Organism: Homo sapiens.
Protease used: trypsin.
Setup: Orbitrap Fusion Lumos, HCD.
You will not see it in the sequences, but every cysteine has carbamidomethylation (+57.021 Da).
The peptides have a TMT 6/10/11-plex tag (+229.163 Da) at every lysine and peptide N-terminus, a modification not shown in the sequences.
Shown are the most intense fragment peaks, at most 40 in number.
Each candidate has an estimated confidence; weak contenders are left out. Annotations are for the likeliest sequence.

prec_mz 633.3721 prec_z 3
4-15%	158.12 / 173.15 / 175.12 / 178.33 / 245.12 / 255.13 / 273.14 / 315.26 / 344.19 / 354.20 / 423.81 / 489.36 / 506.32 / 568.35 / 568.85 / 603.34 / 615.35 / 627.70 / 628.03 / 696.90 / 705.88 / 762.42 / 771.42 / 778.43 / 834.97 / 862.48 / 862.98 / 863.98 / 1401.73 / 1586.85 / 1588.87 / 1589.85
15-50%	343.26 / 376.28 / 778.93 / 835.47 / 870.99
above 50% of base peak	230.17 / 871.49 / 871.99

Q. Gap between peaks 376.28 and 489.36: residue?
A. The residue mass of leucine or isoleucine (L/I) is 113.08, which matches the gap of 113.08.

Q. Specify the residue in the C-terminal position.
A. Lysine, K.

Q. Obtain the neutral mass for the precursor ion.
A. 1897.094 Da, where the mass equals 3 times (m/z − 1.00728).

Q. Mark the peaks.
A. 230.17: tag ion | 778.93: y8^2+ isotope | 376.28: y1 | 343.26: b1 | 778.43: y8^2+ | 315.26: a1 | 423.81: y3^2+ | 506.32: b2 | 489.36: y2 | 568.85: y5^2+ isotope | 696.90: y7^2+ | 568.35: y5^2+ | 627.70: precursor-17^3+

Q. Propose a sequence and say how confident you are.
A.
#1 LYQECEKLK | near certain, 99%

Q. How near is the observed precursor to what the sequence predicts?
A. Referenced to the computed m/z of 633.3723, the error is -0.4 ppm.

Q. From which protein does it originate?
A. Heat shock 70 kDa protein 4L (HSPA4L, O95757), residues 266 to 274 (shared; other genes: 1).

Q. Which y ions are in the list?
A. y1, y2, y3, y5, y7 and y8.

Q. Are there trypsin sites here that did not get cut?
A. The number of missed sites is 1: after K7.